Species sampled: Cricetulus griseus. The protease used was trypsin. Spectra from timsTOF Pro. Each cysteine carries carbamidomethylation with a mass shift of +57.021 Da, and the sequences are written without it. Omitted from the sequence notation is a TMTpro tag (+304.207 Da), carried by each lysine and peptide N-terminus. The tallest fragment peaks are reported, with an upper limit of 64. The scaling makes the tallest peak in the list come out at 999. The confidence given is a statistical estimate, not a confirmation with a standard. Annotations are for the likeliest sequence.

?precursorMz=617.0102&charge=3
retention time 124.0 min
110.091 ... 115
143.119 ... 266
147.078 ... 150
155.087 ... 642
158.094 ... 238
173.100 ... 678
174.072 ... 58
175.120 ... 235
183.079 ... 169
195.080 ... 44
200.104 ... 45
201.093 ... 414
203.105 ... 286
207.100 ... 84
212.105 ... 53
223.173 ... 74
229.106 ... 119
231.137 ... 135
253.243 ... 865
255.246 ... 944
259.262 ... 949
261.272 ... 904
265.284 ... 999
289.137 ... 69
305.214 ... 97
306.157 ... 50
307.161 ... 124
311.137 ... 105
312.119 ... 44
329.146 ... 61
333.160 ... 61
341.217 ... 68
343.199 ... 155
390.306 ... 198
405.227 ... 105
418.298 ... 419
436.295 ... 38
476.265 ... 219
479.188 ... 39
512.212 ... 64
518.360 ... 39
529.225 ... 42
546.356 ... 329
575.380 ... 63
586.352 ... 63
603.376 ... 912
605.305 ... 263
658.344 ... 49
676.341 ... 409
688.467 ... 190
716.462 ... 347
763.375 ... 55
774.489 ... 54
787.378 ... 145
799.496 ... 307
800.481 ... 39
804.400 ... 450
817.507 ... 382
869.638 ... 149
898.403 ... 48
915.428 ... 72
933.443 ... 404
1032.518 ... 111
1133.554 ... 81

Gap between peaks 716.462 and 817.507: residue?
The gap is 101.045, which matches threonine (T), residue mass 101.048.

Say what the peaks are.
y1 +R: 175.120
y2 +M: 306.157
y3 +V: 405.227
y4 +A: 476.265
y5 +E: 605.305
y6 +A: 676.341
y7 +Q: 804.400
y8 +E: 933.443
y9 +V: 1032.518
y10 +T: 1133.554
b1 +I: 418.298
b2 +Q: 546.356
b3 +G: 603.376
b4 +L: 716.462
b5 +T: 817.507
y1-17: 158.094
y7-17: 787.378
y8-18: 915.428
b3-17: 586.352
b5-18: 799.496
b5-17: 800.481
a1: 390.306
a2: 518.360
a3: 575.380
a4: 688.467
int. EQA: 329.146
whole tag: 305.214

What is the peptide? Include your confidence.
{"IQGLTVEQAEAVMR": 0.99}